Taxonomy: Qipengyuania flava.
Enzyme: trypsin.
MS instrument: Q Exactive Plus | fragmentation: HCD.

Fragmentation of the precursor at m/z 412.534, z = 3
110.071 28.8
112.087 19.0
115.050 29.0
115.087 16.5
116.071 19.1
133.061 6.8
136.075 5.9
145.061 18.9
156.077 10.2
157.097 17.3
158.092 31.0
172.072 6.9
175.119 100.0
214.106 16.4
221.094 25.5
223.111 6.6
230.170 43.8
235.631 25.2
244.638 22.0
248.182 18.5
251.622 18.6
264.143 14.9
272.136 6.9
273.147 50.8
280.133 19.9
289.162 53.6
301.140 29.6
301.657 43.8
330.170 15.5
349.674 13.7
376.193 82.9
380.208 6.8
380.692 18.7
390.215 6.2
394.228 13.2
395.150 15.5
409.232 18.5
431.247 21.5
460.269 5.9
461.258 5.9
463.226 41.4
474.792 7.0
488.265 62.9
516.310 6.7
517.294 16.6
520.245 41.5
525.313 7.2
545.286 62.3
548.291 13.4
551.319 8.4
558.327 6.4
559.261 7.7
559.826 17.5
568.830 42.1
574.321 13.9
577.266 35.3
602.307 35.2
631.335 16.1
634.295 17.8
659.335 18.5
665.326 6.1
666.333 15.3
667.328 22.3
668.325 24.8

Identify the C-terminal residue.
It is arginine (R).

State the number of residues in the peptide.
Number of residues: 14.

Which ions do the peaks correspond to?
mz,ion
175.119,y1
289.162,y3
376.193,y4
463.226,y5
520.245,y6
577.266,y7
634.295,y8
431.247,b3
488.265,b4
545.286,b5
602.307,b6
659.335,b7
158.092,y1-NH3
272.136,y3-NH3
223.111,y5-H2O²⁺
251.622,y6-H2O²⁺
559.261,y7-H2O
280.133,y7-H2O²⁺
460.269,a4
517.294,a5
631.335,a7
115.050,int(GG)
145.061,int(GS)
172.072,int(GGG)
112.087,imm. R-NH3
230.170,whole tag

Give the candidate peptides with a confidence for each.
(+229.16)-GGSGGGGGGSSGGR
Conf.: very strong, 99%

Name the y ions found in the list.
y1, y3, y4, y5, y6, y7 and y8.

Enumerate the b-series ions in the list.
b3, b4, b5, b6 and b7.